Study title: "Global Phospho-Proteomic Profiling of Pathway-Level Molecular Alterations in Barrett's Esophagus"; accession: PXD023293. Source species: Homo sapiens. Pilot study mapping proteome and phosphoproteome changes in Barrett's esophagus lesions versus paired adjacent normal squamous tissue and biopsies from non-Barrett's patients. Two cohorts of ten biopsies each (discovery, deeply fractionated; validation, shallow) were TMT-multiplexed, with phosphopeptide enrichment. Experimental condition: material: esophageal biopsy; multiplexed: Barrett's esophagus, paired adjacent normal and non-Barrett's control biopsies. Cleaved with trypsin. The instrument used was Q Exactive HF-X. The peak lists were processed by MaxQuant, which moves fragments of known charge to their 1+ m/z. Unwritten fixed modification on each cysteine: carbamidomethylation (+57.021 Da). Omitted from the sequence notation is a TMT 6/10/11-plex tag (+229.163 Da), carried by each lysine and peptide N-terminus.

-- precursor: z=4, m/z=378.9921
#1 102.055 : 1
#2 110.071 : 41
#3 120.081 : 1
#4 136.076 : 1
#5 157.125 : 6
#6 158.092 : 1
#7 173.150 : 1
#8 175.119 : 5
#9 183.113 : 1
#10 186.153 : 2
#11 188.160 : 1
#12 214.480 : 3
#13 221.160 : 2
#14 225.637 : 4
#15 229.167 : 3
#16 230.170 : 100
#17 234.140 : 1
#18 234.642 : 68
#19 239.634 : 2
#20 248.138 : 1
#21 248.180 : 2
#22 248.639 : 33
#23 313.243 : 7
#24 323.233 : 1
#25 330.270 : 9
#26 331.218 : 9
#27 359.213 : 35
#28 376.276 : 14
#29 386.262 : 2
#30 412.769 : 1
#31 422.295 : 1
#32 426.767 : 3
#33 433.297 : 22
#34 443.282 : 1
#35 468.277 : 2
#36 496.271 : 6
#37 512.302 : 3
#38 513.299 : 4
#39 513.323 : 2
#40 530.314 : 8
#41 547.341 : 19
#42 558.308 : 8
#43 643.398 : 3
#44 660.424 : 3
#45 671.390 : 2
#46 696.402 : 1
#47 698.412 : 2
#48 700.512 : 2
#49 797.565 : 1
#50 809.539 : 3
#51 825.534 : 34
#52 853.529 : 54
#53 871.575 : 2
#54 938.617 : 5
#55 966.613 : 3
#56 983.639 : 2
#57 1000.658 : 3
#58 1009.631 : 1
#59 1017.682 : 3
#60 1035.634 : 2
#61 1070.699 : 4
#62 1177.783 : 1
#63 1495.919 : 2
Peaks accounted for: Imm-E 102.055, Imm-H 110.071, intact tag 230.170, b2-H2O^2 239.634, b2^2 248.639, a1 331.218, b1 359.213, y1 376.276, y2 433.297, a2 468.277, b2 496.271, y3-NH3 530.314, y3 547.341, y4-NH3 643.398, y4 660.424, a3 825.534, b3 853.529, a4 938.617, b4 966.613, y5-NH3 1000.658, y5 1017.682
Sequences that fit: {"EHKLNGK": "secure, 99%"}
Theoretical neutral mass: 1511.9392 Da; Bond coverage: 6 of 6; Measured neutral mass: 1511.939 Da